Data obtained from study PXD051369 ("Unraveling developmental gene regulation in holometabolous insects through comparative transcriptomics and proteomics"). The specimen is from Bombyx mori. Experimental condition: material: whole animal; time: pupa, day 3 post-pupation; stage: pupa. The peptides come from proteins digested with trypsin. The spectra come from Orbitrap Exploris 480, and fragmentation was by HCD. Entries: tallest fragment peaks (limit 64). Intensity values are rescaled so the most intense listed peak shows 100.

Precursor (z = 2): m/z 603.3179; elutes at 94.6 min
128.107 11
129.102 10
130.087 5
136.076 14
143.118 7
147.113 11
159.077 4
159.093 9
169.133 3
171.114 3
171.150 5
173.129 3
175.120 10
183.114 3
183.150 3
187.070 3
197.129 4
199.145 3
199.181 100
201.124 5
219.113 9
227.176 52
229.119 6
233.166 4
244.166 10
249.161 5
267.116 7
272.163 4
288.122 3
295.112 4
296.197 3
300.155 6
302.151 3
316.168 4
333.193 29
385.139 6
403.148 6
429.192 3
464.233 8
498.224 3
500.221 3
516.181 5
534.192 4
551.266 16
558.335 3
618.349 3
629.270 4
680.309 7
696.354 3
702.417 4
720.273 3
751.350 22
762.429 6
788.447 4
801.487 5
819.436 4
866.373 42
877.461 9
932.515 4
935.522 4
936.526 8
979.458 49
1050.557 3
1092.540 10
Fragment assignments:
y1-H2O+	129.102
y1-NH3+	130.087
y1+	147.113
int. DA-CO	159.077
W immonium	159.093
int. DA	187.070
a2+	199.181
int. ID-CO	201.124
b2+	227.176
int. ID	229.119
int. AES	288.122
int. IDA	300.155
y2-NH3+	316.168
y2+	333.193
int. DAES	403.148
y3+	464.233
y4+	551.266
y5+	680.309
y6+	751.350
y7+	866.373
y8+	979.458
y9+	1092.540
Suggested sequence: ILIDAESMWK (secure, 99%)
PTMs: none | Calculated monoisotopic mass: 1204.6162 Da | Mass error: +4.2 ppm | Share of listed intensity explained: 66% | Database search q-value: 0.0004 | Source protein: Uncharacterized protein (A0A8R1WKH8) | Location: 261-270 | Species: Bombyx mori | Neutral mass: 1204.621 Da | Order taken from the database: none